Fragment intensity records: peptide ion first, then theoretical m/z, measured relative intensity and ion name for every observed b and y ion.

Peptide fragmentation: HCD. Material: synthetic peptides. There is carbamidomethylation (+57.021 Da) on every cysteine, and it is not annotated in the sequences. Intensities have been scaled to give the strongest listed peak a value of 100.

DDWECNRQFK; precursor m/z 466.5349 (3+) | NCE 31
147.113,22 <y1+>;
231.061,25 <b2+>;
294.181,9 <y2+>;
422.240,1 <y3+>;
426.711,39 <y6++>;
491.232,100 <y7++>;
578.341,2 <y4+>;
584.272,90 <y8++>;
641.785,13 <y9++>;
692.384,8 <y5+>;
852.414,26 <y6+>;
981.457,19 <y7+>

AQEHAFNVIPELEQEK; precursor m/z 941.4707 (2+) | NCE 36
147.113,10 <y1+>;
200.103,11 <b2+>;
276.155,9 <y2+>;
329.146,6 <b3+>;
404.214,15 <y3+>;
466.204,34 <b4+>;
533.257,18 <y4+>;
537.242,36 <b5+>;
646.341,23 <y5+>;
684.310,20 <b6+>;
775.383,4 <y6+>;
777.402,1 <y13++>;
798.353,30 <b7+>;
872.436,100 <y7+>;
897.421,50 <b8+>;
985.520,17 <y8+>;
1010.505,30 <b9+>;
1084.589,5 <y9+>;
1198.631,6 <y10+>;
1236.601,4 <b11+>;
1345.700,7 <y11+>;
1416.737,5 <y12+>

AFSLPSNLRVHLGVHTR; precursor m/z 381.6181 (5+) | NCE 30
175.119,12 <y1+>;
207.116,12 <y3++>;
219.113,11 <b2+>;
256.651,2 <y4++>;
276.167,9 <y2+>;
285.161,4 <y5++>;
306.145,3 <b3+>;
341.703,9 <y6++>;
410.233,5 <y7++>;
413.226,17 <y3+>;
434.590,4 <y11+++>;
459.767,3 <y8++>;
463.600,21 <y12+++>;
495.951,37 <y13+++>;
512.294,7 <y4+>;
537.818,5 <y9++>;
569.315,51 <y5+>;
594.360,10 <y10++>;
651.381,32 <y11++>;
682.399,20 <y6+>;
694.897,100 <y12++>;
743.423,23 <y13++>;
819.458,6 <y7+>;
918.527,4 <y8+>

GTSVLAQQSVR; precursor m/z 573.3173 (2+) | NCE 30
159.076,4 <b2+>;
175.119,6 <y1+>;
246.108,4 <b3+>;
274.187,2 <y2+>;
345.177,6 <b4+>;
361.219,5 <y3+>;
401.233,3 <y7++>;
458.261,2 <b5+>;
489.278,8 <y4+>;
617.337,21 <y5+>;
688.374,59 <y6+>;
801.458,100 <y7+>;
900.526,7 <y8+>;
987.558,8 <y9+>

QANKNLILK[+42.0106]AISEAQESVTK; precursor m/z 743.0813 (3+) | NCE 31
147.113,9 <y1+>;
200.103,4 <b2+>;
248.160,16 <y2+>;
335.188,2 <b6++>;
347.229,8 <y3+>;
434.261,17 <y4+>;
533.324,20 <b9++>;
556.284,2 <b5+>;
563.304,12 <y5+>;
568.843,21 <b10++>;
669.368,14 <b6+>;
691.362,14 <y6+>;
762.399,35 <y7+>;
782.452,21 <b7+>;
836.480,3 <y15++>;
891.442,28 <y8+>;
895.536,31 <b8+>;
978.474,100 <y9+>;
1065.641,3 <b9+>;
1091.558,43 <y10+>;
1136.679,7 <b10+>;
1162.595,42 <y11+>;
1332.701,8 <y12+>;
1445.785,6 <y13+>

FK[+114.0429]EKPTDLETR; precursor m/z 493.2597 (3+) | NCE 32
175.119,10 <y1+>;
259.650,3 <y4++>;
276.167,55 <y2+>;
372.706,3 <b5++>;
390.214,14 <b2+>;
405.209,45 <y3+>;
416.214,36 <y7++>;
423.229,2 <b6++>;
480.261,16 <y8++>;
480.743,12 <b7++>;
518.293,57 <y4+>;
519.256,12 <b3+>;
537.285,4 <b8++>;
544.783,16 <y9++>;
601.806,2 <b9++>;
633.320,58 <y5+>;
647.351,7 <b4+>;
665.852,44 <y10++>;
734.368,43 <y6+>;
831.421,100 <y7+>;
845.452,1 <b6+>;
959.516,8 <y8+>;
960.479,7 <b7+>;
1088.558,7 <y9+>

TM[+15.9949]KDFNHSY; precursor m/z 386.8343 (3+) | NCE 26
182.081,38 <y1+>;
246.610,5 <b4++>;
249.090,9 <b2+>;
269.113,38 <y2+>;
334.145,5 <y5++>;
406.172,14 <y3+>;
445.695,20 <b7++>;
455.706,39 <y7++>;
489.211,27 <b8++>;
492.212,7 <b4+>;
520.215,49 <y4+>;
529.224,100 <y8++>;
667.283,13 <y5+>;
753.324,3 <b6+>;
782.310,23 <y6+>

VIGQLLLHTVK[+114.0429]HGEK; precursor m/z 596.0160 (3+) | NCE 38
147.113,64 <y1+>;
213.160,39 <b2+>;
333.177,50 <y3+>;
470.236,61 <y4+>;
525.278,36 <y8++>;
581.820,22 <y9++>;
638.362,19 <y10++>;
694.904,23 <y11++>;
712.374,49 <y5+>;
787.444,85 <y13++>;
811.442,32 <y6+>;
843.986,15 <y14++>;
912.490,77 <y7+>;
1049.549,100 <y8+>;
1162.633,56 <y9+>;
1275.717,13 <y10+>

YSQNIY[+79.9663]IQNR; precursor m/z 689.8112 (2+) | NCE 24
175.119,5 <y1+>;
251.103,5 <b2+>;
289.162,9 <y2+>;
379.161,7 <b3+>;
417.220,16 <y3+>;
443.713,4 <y6++>;
493.204,15 <b4+>;
500.734,2 <y7++>;
530.305,19 <y4+>;
564.763,34 <y8++>;
606.288,22 <b5+>;
608.280,21 <y9++>;
773.334,100 <y5+>;
849.318,7 <b6+>;
886.418,30 <y6+>;
962.402,4 <b7+>;
1000.461,48 <y7+>;
1090.460,1 <b8+>;
1128.520,2 <y8+>;
1215.552,3 <y9+>

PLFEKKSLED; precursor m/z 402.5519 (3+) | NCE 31
211.144,86 <b2+>;
296.153,3 <y5++>;
358.213,34 <b3+>;
360.200,14 <y6++>;
424.722,10 <y7++>;
487.255,23 <b4+>;
498.256,89 <y8++>;
554.798,47 <y9++>;
591.298,100 <y5+>;
615.350,4 <b5+>;
719.393,58 <y6+>;
848.436,45 <y7+>;
995.504,19 <y8+>

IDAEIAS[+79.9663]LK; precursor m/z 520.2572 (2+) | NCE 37
147.113,43 <y1+>;
229.118,100 <b2+>;
260.197,25 <y2+>;
300.155,20 <b3+>;
427.195,10 <y3+>;
429.198,17 <b4+>;
498.232,9 <y4+>;
611.316,10 <y5+>;
740.359,5 <y6+>;
811.396,18 <y7+>;
926.423,15 <y8+>

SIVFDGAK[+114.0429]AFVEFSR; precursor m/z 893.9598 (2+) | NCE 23
175.119,5 <y1+>;
201.123,24 <b2+>;
262.151,12 <y2+>;
300.192,35 <b3+>;
409.219,22 <y3+>;
447.260,9 <b4+>;
538.262,39 <y4+>;
562.287,19 <b5+>;
613.320,7 <y10++>;
619.309,5 <b6+>;
637.330,22 <y5+>;
670.833,18 <y11++>;
690.346,12 <b7+>;
744.367,85 <y12++>;
784.399,33 <y6+>;
793.902,100 <y13++>;
855.436,62 <y7+>;
932.484,26 <b8+>;
1003.521,17 <b9+>;
1097.574,35 <y8+>;
1150.589,12 <b10+>;
1225.632,52 <y10+>;
1249.658,18 <b11+>;
1340.659,34 <y11+>;
1378.700,12 <b12+>;
1487.728,22 <y12+>;
1525.769,4 <b13+>;
1586.796,7 <y13+>

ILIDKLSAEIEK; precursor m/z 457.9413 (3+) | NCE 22
227.175,16 <b2+>;
459.269,5 <y8++>;
516.782,9 <y9++>;
573.324,100 <y10++>;
589.319,1 <y5+>;
629.866,40 <y11++>;
676.351,4 <y6+>;
789.435,3 <y7+>

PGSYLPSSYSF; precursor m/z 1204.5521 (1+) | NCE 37
155.081,33 <b2+>;
166.086,5 <y1+>;
242.114,100 <b3+>;
253.118,19 <y2+>;
405.177,48 <b4+>;
416.182,3 <y3+>;
518.261,8 <b5+>;
615.314,1 <b6+>;
687.298,9 <y6+>;
800.383,1 <y7+>